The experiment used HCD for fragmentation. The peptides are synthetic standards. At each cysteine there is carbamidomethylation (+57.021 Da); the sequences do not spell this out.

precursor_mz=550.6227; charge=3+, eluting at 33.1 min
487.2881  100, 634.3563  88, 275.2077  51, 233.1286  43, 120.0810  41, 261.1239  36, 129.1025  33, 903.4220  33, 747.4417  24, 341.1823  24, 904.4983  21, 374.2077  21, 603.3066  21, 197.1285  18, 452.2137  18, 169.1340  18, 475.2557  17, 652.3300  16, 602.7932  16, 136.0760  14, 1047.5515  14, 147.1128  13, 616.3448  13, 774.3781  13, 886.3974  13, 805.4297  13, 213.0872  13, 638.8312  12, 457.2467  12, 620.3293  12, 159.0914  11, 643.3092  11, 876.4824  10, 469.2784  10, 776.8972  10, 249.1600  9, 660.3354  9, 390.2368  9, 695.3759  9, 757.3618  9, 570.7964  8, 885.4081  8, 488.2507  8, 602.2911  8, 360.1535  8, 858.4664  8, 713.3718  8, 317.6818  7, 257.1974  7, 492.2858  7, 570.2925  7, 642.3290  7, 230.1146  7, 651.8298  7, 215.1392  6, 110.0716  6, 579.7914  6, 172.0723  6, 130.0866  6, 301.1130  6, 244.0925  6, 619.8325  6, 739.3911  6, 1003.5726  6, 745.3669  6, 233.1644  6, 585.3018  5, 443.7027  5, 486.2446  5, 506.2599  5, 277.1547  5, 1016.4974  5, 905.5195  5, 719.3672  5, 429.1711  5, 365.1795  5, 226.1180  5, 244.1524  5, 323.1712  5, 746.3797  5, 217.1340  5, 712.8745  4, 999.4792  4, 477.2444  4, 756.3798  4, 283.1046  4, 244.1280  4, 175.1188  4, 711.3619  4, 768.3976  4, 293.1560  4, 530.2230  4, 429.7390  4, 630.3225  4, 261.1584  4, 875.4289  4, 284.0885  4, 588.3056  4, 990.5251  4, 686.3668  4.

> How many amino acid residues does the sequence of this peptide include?
A total of 14 residues.

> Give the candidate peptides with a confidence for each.
  PYLTQGNEIFPDKK, probability 99%

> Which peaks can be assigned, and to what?
imm F 120.0810; y1-H2O 129.1025; y1-NH3 130.0866; imm Y 136.0760; y1 147.1128; int. GN 172.0723; int. LT-H2O 197.1285; int. PD 213.0872; int. LT 215.1392; int. TQ 230.1146; a2 233.1286; int. IF-CO 233.1644; int. NE 244.0925; int. DK 244.1280; int. YL-CO 249.1600; y2-H2O 257.1974; b2 261.1239; int. IF 261.1584; y2 275.2077; int. YL 277.1547; int. GNE-H2O 283.1046; int. GNE 301.1130; y5 2+ 317.6818; int. PDK 341.1823; int. FPD 360.1535; b3 374.2077; y3 390.2368; int. QGNE 429.1711; y7-H2O 2+ 429.7390; b4-H2O 457.2467; y4-H2O 469.2784; b4 475.2557; y4 487.2881; int. FPDK 488.2507; int. YLTQ 506.2599; y10-NH3 2+ 579.7914; b5-H2O 585.3018; y10 2+ 588.3056; y5-H2O 616.3448; y11-NH3 2+ 630.3225; y5 634.3563; y11 2+ 638.8312; b6-H2O 642.3290; b6-NH3 643.3092; b6 660.3354; y12-H2O 2+ 686.3668; y12 2+ 695.3759; a7 746.3797; y6 747.4417; y13-NH3 2+ 768.3976; b7 774.3781; y13 2+ 776.8972; y7-H2O 858.4664; a8 875.4289; y7 876.4824; b8-H2O 885.4081; b8-NH3 886.3974; b8 903.4220; y8 990.5251; b9-NH3 999.4792; b9 1016.4974; y9 1047.5515

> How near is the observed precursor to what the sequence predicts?
Error +0.1 ppm vs. calculated m/z 550.6226.

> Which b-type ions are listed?
b2, b3, b4, b6, b7, b8 and b9.

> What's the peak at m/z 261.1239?
The peak at m/z 261.1239 comes from b2, that is, the first 2 residues (PY), charge 1+.

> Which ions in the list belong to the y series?
y1, y2, y3, y4, y5, y6, y7, y8, y9, y10, y11, y12 and y13.